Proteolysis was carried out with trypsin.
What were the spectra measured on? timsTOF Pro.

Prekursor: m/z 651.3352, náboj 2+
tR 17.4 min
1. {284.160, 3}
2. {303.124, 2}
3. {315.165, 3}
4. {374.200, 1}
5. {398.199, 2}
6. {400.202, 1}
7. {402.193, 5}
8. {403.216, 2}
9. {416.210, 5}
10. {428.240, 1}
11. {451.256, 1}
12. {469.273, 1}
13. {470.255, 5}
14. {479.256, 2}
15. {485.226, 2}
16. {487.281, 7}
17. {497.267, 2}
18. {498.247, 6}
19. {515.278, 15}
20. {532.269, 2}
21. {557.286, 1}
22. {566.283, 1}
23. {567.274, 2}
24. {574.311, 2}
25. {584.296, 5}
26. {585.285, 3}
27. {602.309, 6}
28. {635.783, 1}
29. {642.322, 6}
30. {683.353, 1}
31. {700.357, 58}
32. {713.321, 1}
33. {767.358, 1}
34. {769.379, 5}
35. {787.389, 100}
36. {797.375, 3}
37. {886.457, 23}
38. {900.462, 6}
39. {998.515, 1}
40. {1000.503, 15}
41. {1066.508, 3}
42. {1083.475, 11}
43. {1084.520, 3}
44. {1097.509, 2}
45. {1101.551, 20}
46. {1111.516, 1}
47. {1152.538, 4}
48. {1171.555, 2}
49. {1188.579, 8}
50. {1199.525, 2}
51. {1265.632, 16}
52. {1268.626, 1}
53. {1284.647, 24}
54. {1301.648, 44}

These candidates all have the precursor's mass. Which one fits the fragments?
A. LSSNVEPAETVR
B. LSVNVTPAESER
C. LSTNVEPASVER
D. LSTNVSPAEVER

Answer: D (LSTNVSPAEVER).

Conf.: very strong
Peak labels:
m/z 284.16: b3-H2O+
m/z 315.17: internal-TNV
m/z 398.20: b4-H2O+
m/z 402.19: internal-STNV
m/z 416.21: b4+
m/z 487.28: a5+
m/z 497.27: b5-H2O+
m/z 498.25: b5-NH3+
m/z 515.28: b5+
m/z 532.27: y4+
m/z 584.30: b6-H2O+
m/z 585.29: b6-NH3+
m/z 602.31: b6+
m/z 642.32: parent-H2O++
m/z 700.36: y6+
m/z 769.38: y7-H2O+
m/z 787.39: y7+
m/z 886.46: y8+
m/z 998.52: b10+
m/z 1000.50: y9+
m/z 1084.52: y10-NH3+
m/z 1101.55: y10+
m/z 1171.56: y11-NH3+
m/z 1188.58: y11+